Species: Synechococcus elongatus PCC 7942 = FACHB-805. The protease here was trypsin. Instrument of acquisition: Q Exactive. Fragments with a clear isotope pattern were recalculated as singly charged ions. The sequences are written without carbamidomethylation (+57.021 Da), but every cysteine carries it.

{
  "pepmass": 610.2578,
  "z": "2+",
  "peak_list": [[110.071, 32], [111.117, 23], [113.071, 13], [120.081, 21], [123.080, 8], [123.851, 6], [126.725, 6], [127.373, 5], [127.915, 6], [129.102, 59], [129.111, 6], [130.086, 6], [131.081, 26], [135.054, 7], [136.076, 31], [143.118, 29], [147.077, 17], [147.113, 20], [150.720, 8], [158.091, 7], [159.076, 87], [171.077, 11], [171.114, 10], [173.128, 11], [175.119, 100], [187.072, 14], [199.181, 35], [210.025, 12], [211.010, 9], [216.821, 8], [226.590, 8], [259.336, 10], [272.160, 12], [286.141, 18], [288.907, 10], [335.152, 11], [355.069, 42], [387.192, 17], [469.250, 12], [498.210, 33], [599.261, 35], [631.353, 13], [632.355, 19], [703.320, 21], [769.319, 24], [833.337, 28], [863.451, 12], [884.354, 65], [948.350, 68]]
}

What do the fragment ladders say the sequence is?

The precursor at m/z 610.2578, charge 2+, has a neutral mass of 1218.501 Da.

y fragments, read from the C-terminus, starting with one water and one proton (19.018):
y1 175.119: +156.101 = R
y2 335.152: +160.033 = C(+57.02)
y3 498.210: +163.058 = Y
y4 599.261: +101.051 = T
y6 833.337: +234.076 = a gap that could be M(+15.99) + S
y7 948.350: +115.013 = D
Delta (MH+ - last y): 271.16 = a gap that this step does not resolve

b-ion ladder, read starting at the N-terminus, from a single proton (1.007):
b2 159.076: +158.069 = a gap that could be A + S, or G + T
b3 272.160: +113.084 = L/I
b4 387.192: +115.032 = D

What the steps support is {158.069}LD{234.076}TYCR; they leave the rest open. Any L could be I.

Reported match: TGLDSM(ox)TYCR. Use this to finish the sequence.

158.069 = TG (calculated 158.069)
234.076 = SM(ox) (calculated 234.067)
Its calculated mass is 1218.501 Da, and the precursor gives 1218.501.

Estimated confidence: 99%
Peak assignments:
ion	m/z
a2	131.081
Y immonium	136.076
internal GL-CO	143.118
y1-NH3	158.091
b2	159.076
internal GL	171.114
y1	175.119
b3	272.160
internal GLD	286.141
y2	335.152
b4	387.192
y3	498.210
y4	599.261
y6	833.337
y7-CH4SO	884.354
y7	948.350